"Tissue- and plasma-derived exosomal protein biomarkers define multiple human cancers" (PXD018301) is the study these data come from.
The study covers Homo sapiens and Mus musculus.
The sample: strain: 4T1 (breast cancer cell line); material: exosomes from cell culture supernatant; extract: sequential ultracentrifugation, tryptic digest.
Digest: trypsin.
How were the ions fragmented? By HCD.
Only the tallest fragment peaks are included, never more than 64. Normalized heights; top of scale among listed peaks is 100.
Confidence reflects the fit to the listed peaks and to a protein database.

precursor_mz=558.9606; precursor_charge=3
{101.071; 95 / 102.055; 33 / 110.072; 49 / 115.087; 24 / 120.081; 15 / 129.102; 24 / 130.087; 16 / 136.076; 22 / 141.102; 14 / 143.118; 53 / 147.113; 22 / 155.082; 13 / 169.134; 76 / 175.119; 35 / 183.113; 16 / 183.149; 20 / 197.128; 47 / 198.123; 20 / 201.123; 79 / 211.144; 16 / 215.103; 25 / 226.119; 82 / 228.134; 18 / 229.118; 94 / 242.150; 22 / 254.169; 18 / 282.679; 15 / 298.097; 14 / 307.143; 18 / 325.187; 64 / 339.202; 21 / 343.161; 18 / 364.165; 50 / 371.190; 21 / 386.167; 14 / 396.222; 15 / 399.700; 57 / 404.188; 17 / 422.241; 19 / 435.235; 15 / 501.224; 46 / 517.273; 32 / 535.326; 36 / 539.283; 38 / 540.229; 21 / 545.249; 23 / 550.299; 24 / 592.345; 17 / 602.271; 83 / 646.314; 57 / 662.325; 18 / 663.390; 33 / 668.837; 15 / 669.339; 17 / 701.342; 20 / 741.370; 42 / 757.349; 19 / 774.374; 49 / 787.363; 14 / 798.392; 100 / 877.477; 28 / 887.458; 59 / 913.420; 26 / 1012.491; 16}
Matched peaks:
147.113,y_1
307.143,y_2
501.224,y_3
602.271,y_4
701.342,y_5
798.392,y_6
399.700,y_6++
913.420,y_7
1012.491,y_8
668.837,y_11++
211.144,b_2
339.202,b_3
535.326,b_5
877.477,b_8
129.102,y_1-H2O
130.087,y_1-NH3
183.149,a_2
325.187,int(QPV)
343.161,int(QVD)
422.241,int(PQPV)
539.283,int(PVQVD)
550.299,int(PQPVQ)
101.071,Imm-Q
110.072,Imm-H
669.339,y_11++ 13C
Candidate: LPQPVQVDPVTH[Carbamidomethyl]C[Carbamidomethyl]K
P(correct): 0.90
Other candidates: none close
Theoretical neutral mass: 1673.8559 Da | Error: +2.4 ppm | Intensity explained: 42% | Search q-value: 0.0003 | Observed mass: 1673.860 Da | Order not shown by the fragments: L1-P2, P4-V5